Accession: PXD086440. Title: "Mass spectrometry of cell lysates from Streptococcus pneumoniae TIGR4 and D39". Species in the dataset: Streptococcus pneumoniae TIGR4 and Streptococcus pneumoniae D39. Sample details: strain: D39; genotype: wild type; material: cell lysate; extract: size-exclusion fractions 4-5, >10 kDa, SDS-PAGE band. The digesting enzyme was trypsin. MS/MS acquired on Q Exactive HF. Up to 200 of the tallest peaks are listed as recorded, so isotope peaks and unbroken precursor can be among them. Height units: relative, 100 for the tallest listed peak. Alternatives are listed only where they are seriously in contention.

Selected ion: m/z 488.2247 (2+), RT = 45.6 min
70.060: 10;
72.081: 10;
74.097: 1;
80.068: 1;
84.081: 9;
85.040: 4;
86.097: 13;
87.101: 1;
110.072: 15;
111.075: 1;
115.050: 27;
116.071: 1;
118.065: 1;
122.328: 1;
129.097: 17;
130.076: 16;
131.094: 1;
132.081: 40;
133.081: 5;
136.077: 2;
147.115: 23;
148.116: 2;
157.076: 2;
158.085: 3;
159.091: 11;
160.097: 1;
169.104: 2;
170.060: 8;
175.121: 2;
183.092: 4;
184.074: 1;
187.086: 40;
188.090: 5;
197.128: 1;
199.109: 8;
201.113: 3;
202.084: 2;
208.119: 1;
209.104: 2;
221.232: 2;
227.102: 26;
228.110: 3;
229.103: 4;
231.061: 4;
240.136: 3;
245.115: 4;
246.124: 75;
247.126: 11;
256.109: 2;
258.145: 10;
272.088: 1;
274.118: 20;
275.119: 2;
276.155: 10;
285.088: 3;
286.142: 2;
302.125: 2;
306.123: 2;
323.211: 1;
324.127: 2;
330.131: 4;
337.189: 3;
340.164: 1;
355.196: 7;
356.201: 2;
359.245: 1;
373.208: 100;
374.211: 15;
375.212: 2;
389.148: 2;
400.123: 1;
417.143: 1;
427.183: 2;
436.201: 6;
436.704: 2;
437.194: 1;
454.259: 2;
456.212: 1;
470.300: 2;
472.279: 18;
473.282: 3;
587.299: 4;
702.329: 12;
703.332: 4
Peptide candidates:
#1 SWDDVPEK 0.99
Monoisotopic mass: 974.4345 Da
Intensity explained: 60%
Bonds covered: 6 of 7
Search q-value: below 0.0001
Organism: Streptococcus pneumoniae
Observed mass: 974.435 Da
Fragment ions: 72.081 = imm. V | 84.081 = imm. K-NH3 | 147.115 = y1 | 148.116 = y1 isotope | 159.091 = imm. W | 197.128 = internal-VP | 199.109 = internal-PE-CO | 227.102 = internal-PE | 231.061 = internal-DD | 246.124 = a2 | 247.126 = a2 isotope | 256.109 = b2-H2O | 258.145 = y2-H2O | 274.118 = b2 | 275.119 = b2 isotope | 276.155 = y2 | 330.131 = internal-DDV | 355.196 = y3-H2O | 356.201 = y3-H2O isotope | 373.208 = y3 | 374.211 = y3 isotope | 375.212 = y3 2nd isotope | 389.148 = b3 | 417.143 = internal-WDD | 427.183 = internal-DDVP | 436.201 = y7-NH3++ | 436.704 = y7-NH3++ isotope | 454.259 = y4-H2O | 472.279 = y4 | 473.282 = y4 isotope | 587.299 = y5 | 702.329 = y6 | 703.332 = y6 isotope